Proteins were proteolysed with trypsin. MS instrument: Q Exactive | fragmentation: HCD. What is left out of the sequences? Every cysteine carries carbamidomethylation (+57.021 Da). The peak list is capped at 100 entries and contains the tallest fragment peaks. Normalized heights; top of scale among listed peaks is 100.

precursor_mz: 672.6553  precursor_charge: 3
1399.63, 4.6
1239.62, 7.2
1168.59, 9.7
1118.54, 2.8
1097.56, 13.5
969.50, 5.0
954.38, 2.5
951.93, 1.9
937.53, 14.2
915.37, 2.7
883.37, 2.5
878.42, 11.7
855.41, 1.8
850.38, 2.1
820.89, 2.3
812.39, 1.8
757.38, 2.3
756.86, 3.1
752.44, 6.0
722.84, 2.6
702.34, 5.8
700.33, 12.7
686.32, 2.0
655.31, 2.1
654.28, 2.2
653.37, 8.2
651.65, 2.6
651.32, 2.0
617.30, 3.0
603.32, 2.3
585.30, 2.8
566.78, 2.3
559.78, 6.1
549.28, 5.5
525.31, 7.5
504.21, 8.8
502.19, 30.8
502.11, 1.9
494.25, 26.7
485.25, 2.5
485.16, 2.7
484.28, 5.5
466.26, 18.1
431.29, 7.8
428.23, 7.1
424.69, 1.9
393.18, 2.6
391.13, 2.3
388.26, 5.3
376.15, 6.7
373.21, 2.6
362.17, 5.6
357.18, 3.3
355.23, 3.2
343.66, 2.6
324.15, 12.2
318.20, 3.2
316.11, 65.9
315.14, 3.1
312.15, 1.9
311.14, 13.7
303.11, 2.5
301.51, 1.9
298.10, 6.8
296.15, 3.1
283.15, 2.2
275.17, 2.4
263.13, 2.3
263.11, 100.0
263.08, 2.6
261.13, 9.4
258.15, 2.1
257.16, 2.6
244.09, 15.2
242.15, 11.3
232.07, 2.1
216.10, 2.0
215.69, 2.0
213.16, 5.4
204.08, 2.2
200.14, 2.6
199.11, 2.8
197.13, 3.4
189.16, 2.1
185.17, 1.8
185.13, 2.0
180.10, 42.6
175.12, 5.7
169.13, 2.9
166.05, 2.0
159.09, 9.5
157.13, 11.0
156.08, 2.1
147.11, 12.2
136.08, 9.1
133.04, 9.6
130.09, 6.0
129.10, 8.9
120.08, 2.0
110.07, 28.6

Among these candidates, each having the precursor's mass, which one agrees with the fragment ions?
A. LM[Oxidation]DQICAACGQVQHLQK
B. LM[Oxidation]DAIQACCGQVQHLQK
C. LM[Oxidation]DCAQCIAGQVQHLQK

LM[Oxidation]DQICAACGQVQHLQK, listed as A.

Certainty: 99%
Peaks accounted for: 110.07 immonium H, 937.53 y8, 1097.56 y9, 700.33 y12++, 147.11 y1, 878.42 y15++, 1168.59 y10, 133.04 immonium C(cam), 261.13 b2, 129.10 y1-H2O, 504.21 b4, 653.37 y5, 525.31 y4, 1239.62 y11, 376.15 b3, 130.09 y1-NH3, 752.44 y6, 549.28 y9++, 388.26 y3, 1399.63 y12, 197.13 b2-CH4SO, 357.18 internal DQI, 756.86 y13++, 617.30 b5, 257.16 y2-H2O, 303.11 internal CAA, 275.17 y2, 391.13 internal M[Oxidation]DQ, 820.89 y14++, 258.15 y2-NH3, 951.93 y16++, 812.39 y14-NH3++